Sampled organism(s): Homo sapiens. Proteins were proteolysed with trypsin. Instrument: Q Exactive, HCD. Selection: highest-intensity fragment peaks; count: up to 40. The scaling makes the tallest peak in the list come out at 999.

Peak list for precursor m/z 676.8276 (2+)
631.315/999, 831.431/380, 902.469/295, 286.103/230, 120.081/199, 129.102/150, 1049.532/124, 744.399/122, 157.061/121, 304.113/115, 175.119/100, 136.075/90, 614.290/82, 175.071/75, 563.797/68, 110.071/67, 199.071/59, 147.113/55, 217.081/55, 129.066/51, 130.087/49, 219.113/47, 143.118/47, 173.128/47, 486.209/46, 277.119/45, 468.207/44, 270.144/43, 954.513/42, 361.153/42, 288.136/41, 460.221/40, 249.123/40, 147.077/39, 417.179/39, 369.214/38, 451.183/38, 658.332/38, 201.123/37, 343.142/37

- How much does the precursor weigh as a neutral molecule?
  The expression (m/z − 1.00728) × 2 evaluates to 1351.641 Da.

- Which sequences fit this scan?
  SSEFASIPANSSR, secure

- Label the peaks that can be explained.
  120.081 → imm(F)
147.077 → a2
157.061 → b2-H2O
173.128 → int. SI-CO
175.071 → b2
175.119 → y1
199.071 → int. SE-H2O
201.123 → int. SI
217.081 → int. SE
219.113 → int. FA
249.123 → int. EF-CO
277.119 → int. EF
286.103 → b3-H2O
304.113 → b3
369.214 → int. ASIP
451.183 → b4
614.290 → y6-NH3
631.315 → y6
744.399 → y7
831.431 → y8
902.469 → y9
1049.532 → y10

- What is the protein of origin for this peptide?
  G2 and S phase-expressed protein 1 (GTSE1, Q9NYZ3), residues 353 to 365.

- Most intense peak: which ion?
  m/z 631.315 = y6; the last 6 residues (PANSSR), charge 1+.